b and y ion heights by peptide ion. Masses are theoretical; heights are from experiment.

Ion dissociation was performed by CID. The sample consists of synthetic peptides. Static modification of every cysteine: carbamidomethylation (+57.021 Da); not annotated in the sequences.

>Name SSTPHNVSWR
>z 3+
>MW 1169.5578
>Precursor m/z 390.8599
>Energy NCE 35
#m/z (Th);Rel. Int.;Ion
175.071;414;b2
175.119;414;y1
181.103;9;y2++
255.619;27;b5++
274.153;14;y4++
276.119;114;b3
331.174;42;y5++
361.198;76;y2
362.175;84;b7++
373.172;1000;b4
399.704;85;y6++
405.691;35;b8++
448.230;389;y3
498.730;691;b9++
498.754;691;y8++
510.231;16;b5
542.270;109;y9++
547.299;117;y4
624.274;13;b6
798.401;2;y6
895.453;3;y7

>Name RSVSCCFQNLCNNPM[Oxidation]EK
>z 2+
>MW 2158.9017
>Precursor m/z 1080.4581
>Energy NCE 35
#m/z (Th);Rel. Int.;Ion
343.209;28;b3
423.191;3;y3
430.241;42;b4
520.244;396;y4
568.247;15;y9++
570.240;67;b9++
590.271;79;b5
632.276;23;y10++
634.286;115;y5
706.797;17;b11++
748.329;115;y6
750.302;111;b6
865.841;14;y13++
869.366;163;b14++
897.371;180;b7
908.360;319;y7
909.357;125;y14++
942.884;56;b15++
958.892;114;y15++
1007.405;184;b16++
1021.444;157;y8
1025.429;489;b8
1135.487;159;y9
1139.472;320;b9
1252.556;581;b10
1263.546;81;y10
1410.614;51;y11
1412.587;193;b11
1526.630;311;b12
1570.645;27;y12
1640.673;1000;b13
1817.707;13;y14
1884.761;22;b15
1916.776;12;y15

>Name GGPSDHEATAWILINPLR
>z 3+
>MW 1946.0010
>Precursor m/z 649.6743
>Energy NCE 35
#m/z (Th);Rel. Int.;Ion
212.103;1;b3
276.114;3;b6++
288.203;6;y2
363.237;36;y6++
376.154;2;b8++
385.256;179;y3
414.162;6;b5
419.779;39;y7++
426.678;1;b9++
462.196;12;b10++
499.299;428;y4
512.819;46;y8++
548.337;7;y9++
551.221;4;b6
555.236;232;b11++
611.778;521;b12++
612.383;1000;y5
634.380;19;y11++
668.320;750;b13++
680.263;9;b7
698.901;2;y12++
724.862;311;b14++
725.467;766;y6
751.301;24;b8
781.884;280;b15++
824.944;1;y14++
830.410;14;b16++
838.551;106;y7
852.348;14;b9
868.460;11;y15++
886.952;50;b17++
916.986;2;y16++
923.385;49;b10
945.497;1;y17++
1024.630;12;y8
1095.667;2;y9
1109.465;62;b11
1196.715;1;y10
1222.549;40;b12
1335.633;6;b13

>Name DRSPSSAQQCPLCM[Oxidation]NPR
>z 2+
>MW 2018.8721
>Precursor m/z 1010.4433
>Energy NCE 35
#m/z (Th);Rel. Int.;Ion
359.167;14;b3
386.215;7;y3
415.194;1;b8++
456.220;2;b4
479.223;1;b9++
532.228;3;y8++
533.250;8;y4
543.252;4;b5
559.238;1;b10++
596.257;1;y9++
607.765;1;b11++
630.284;11;b6
660.286;1;y10++
664.307;2;b12++
693.281;7;y5
695.805;3;y11++
701.321;21;b7
739.321;2;y12++
782.837;4;y13++
806.365;2;y6
829.380;18;b8
831.363;18;y14++
874.861;12;b15++
874.879;12;y15++
903.418;35;y7
923.387;23;b16++
952.930;1000;y16++
957.438;49;b9
1063.448;23;y8
1117.469;25;b10
1191.507;9;y9
1214.522;1;b11
1319.565;13;y10
1327.606;29;b12
1390.602;3;y11
1477.635;4;y12
1487.637;11;b13
1564.667;2;y13
1634.672;8;b14
1661.719;10;y14
1748.715;22;b15
1748.751;22;y15
1845.768;1;b16

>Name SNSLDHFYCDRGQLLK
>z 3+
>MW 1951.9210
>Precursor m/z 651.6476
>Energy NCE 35
#m/z (Th);Rel. Int.;Ion
187.144;2;y3++
202.082;63;b2
251.173;2;y4++
260.197;26;y2
289.114;60;b3
357.735;139;y6++
373.281;26;y3
401.180;10;b7++
402.198;16;b4
415.248;22;y7++
495.263;35;y8++
501.340;30;y4
517.225;40;b5
558.361;66;y5
562.727;15;b9++
576.795;129;y9++
620.240;96;b10++
650.329;4;y10++
654.284;3;b6
698.291;29;b11++
714.462;95;y6
718.859;777;y11++
726.802;17;b12++
776.372;794;y12++
790.831;254;b13++
801.353;69;b7
829.489;45;y7
832.914;668;y13++
847.373;575;b14++
876.430;1000;y14++
903.915;835;b15++
933.452;40;y15++
964.416;16;b8
989.520;25;y8
1124.447;4;b9
1152.583;32;y9
1239.474;43;b10
1299.651;11;y10
1395.575;1;b11
1436.710;1;y11
1452.596;2;b12
1580.655;1;b13
1693.739;1;b14

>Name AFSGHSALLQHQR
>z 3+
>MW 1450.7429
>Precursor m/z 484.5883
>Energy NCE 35
#m/z (Th);Rel. Int.;Ion
175.119;8;y1
219.113;46;b2
220.622;15;y3++
284.651;4;y4++
303.178;34;y2
306.145;11;b3
329.651;1;b7++
341.193;23;y5++
363.166;5;b4
386.193;11;b8++
397.735;11;y6++
433.254;15;y7++
440.236;101;y3
442.735;20;b9++
476.770;67;y8++
500.225;10;b5
506.764;7;b10++
545.299;88;y9++
568.295;69;y4
573.810;133;y10++
575.294;31;b11++
617.326;1000;y11++
639.323;9;b12++
658.294;5;b7
681.379;26;y5
771.378;35;b8
794.463;21;y6
865.500;8;y7
884.462;11;b9
952.532;11;y8
1012.521;9;b10
1146.613;1;y10
1233.645;1;y11